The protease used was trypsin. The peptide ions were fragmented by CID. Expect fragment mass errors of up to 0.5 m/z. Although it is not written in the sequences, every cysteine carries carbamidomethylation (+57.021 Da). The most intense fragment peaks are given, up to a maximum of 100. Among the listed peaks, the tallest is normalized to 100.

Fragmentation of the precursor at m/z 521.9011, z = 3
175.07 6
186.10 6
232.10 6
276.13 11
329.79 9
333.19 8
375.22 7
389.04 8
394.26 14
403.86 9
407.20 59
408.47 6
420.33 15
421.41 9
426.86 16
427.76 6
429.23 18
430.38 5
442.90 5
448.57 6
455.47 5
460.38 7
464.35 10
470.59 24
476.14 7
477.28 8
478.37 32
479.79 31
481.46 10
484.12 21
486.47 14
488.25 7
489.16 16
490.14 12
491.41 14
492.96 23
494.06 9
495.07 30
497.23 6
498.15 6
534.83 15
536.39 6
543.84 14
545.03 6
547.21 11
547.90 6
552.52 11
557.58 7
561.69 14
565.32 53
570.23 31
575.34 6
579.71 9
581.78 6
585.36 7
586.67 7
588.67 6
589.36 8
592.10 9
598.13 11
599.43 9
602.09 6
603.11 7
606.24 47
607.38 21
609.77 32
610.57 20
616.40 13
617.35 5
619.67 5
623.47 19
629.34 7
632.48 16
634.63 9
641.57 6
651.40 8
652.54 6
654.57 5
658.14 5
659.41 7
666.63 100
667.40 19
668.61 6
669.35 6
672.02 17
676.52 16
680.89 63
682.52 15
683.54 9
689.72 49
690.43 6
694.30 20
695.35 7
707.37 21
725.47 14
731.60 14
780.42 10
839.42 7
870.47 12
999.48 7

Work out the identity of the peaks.
y1 at 175.07, y2 at 276.13, y3 at 407.20, y4 at 478.37, y5 at 565.32, y6 at 694.30, y7++ at 429.23, y8++ at 479.79, y9++ at 536.39, y10++ at 616.40, y11++ at 689.72, b2 at 186.10, b3 at 333.19, b5 at 606.24, b6 at 707.37, b7 at 870.47, b8 at 999.48, b9++ at 543.84, y5-H2O at 547.21, b4-NH3 at 476.14, b7-H2O++ at 426.86, b8-H2O++ at 491.41, b9-H2O++ at 534.83, b10-H2O++ at 570.23, b5 isotope at 607.38

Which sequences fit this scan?
GQFCLTYESAMTR
Certainty: very high

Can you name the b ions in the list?
b2, b3, b5, b6, b7, b8 and b9.

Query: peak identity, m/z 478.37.
m/z 478.37 is assigned as y4, that is, the last 4 residues (AMTR), charge 1+.

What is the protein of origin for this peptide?
Palmitoyl thioesterase CPT1C (Cpt1c, Q8BGD5, Mus musculus), residues 579 to 591 (not unique: other genes encoding it, 1).

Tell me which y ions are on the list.
y1, y2, y3, y4, y5, y6, y7, y8, y9, y10 and y11.